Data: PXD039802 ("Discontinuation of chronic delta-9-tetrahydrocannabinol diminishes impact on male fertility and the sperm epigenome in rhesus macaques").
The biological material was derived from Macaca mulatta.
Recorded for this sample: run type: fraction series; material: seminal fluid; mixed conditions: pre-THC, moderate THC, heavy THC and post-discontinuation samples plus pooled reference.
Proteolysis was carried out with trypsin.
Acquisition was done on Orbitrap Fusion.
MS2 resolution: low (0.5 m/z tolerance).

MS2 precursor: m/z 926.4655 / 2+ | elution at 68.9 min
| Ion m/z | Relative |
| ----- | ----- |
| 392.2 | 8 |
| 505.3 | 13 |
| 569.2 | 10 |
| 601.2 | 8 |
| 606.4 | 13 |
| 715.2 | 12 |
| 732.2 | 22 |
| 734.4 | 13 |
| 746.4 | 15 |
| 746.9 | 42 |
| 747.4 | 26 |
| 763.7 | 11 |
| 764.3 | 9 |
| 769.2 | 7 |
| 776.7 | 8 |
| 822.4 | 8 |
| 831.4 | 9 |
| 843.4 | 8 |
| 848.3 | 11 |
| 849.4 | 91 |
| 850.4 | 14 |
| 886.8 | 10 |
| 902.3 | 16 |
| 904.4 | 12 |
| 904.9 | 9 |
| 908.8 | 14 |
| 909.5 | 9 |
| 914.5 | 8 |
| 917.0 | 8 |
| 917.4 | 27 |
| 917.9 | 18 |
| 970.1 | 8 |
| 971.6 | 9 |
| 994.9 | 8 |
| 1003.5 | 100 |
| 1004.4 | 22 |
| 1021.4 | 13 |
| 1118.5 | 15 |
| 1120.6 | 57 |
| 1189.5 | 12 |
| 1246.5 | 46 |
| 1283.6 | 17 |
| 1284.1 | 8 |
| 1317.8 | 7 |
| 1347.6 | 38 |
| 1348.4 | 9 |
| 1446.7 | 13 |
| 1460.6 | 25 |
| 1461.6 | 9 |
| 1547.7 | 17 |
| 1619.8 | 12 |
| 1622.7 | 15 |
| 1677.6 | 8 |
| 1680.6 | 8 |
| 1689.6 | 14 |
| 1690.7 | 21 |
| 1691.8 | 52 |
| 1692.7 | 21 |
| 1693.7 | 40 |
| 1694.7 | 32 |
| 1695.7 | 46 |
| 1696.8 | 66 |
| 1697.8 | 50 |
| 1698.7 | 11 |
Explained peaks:
- y4, 569.2
- y5 +Y, 732.2
- y7 +AV, 902.3
- y8 +T, 1003.5
- y9 +D, 1118.5
- y10 +A, 1189.5
- y13 +VTA, 1460.6
- b1 +[TMTpro]-S, 392.2
- b5, 734.4
- b6 +D, 849.4
- b8 +TA, 1021.4
- b9 +V, 1120.6
- b10 +Y, 1283.6
- b11 +Y, 1446.7
- b13 +C[Carbamidomethyl]A, 1677.6
- y5-NH3, 715.2
- y6 or b6-H2O, 831.4
- p-H2O^2, 917.4
- b6 13C, 850.4
- y8 13C, 1004.4
- y13 13C, 1461.6
Peptide call: [TMTpro]-SVTAADTAVYYC[Carbamidomethyl]AR
Confidence in the match: confident, 99%
PTMs: a TMTpro tag on the N-terminus and carbamidomethylation on C12
Molecular formula: C74[13C]7H127N19[15N]2O26S
Calculated mass: 1850.9157 Da
Backbone bonds with an ion: 10 of 13
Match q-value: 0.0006
Specificity: one end was not made by the enzyme